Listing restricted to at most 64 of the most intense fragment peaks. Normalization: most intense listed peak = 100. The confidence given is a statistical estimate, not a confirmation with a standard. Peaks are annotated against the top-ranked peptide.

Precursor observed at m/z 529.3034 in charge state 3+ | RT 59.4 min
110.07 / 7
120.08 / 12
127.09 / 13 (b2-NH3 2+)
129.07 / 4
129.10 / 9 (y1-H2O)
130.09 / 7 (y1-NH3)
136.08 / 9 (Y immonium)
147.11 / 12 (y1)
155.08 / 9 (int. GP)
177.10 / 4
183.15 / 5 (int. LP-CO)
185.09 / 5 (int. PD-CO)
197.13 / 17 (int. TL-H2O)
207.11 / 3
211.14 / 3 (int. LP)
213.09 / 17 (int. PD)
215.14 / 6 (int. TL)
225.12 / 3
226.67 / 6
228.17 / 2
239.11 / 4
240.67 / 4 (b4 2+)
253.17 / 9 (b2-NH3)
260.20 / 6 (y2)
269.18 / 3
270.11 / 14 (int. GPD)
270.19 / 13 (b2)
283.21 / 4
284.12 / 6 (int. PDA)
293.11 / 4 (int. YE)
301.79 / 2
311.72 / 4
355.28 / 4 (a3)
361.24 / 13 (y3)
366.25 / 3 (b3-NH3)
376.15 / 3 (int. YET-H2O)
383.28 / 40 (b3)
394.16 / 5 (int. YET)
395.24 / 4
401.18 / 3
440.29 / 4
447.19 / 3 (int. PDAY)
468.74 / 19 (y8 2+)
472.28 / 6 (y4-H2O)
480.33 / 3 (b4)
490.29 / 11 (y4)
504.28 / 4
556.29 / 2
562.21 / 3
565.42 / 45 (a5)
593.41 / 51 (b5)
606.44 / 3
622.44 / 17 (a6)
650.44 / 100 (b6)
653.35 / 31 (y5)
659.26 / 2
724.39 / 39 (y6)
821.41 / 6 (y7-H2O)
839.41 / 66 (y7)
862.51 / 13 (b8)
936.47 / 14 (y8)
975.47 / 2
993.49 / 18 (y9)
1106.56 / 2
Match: LRLPLGPDAYETLK
Probability correct: 99%
Modifications: none
Monoisotopic mass: 1584.8875 Da
Mass error: +0.5 ppm
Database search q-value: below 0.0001
Neutral mass: 1584.888 Da
Order taken from the database: L1-R2

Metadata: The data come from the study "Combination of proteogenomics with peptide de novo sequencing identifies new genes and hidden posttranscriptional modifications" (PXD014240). Sample origin: Sordaria macrospora. Experimental condition: strain: R19027 (wild type); genotype: wild type; genome: PRJNA391581; material: mycelium; time: 7 days; medium: BMM liquid medium; method: trypsin digestion, pH 8. Protein cleavage by trypsin.